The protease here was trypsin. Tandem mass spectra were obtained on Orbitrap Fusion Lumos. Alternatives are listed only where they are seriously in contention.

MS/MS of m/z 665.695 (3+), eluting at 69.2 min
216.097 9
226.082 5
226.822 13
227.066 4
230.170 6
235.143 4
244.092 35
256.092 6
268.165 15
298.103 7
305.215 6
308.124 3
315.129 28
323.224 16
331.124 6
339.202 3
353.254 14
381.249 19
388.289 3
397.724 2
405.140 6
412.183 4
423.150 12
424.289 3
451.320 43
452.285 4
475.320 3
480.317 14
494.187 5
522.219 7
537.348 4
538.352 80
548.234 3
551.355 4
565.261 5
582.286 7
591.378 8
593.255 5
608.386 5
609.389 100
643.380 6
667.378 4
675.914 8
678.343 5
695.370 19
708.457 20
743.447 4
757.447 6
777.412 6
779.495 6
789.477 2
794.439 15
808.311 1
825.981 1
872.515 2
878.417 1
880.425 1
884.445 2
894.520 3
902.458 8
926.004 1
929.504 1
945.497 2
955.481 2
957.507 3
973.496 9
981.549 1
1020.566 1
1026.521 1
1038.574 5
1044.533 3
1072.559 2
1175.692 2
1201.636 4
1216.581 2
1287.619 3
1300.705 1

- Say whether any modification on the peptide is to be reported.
  Yes, it carries a TMTpro tag on K17.

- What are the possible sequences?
  NEAPLGIVYGSDAVASK[TMTpro], 0.99

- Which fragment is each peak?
  609.389: y3
538.352: y2
451.320: y1
244.092: b2
315.129: b3
708.457: y4
695.370: b7
381.249: y5-18^2
794.439: b8
268.165: int(PLG)
480.317: int(PLGIV)
423.150: int(YGSD)
216.097: a2
591.378: y3-18
582.286: b6
298.103: b3-17
779.495: y5
331.124: int(GSDA)
305.215: whole tag
777.412: b8-17
643.380: int(PLGIVY)
678.343: b7-17
1038.574: y8
565.261: b6-17
226.082: b2-18
227.066: b2-17
412.183: b4
667.378: a7
1201.636: y9
894.520: y6
1287.619: b13
957.507: b9
339.202: int(APLG)
308.124: int(YGS)
1216.581: b12
1020.566: y8-18
981.549: y7
1300.705: y10
929.504: a9

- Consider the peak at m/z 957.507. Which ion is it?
  m/z 957.507 is b9: the first 9 residues (NEAPLGIVY), charge 1+.

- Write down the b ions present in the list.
  b2, b3, b4, b6, b7, b8, b9, b12 and b13.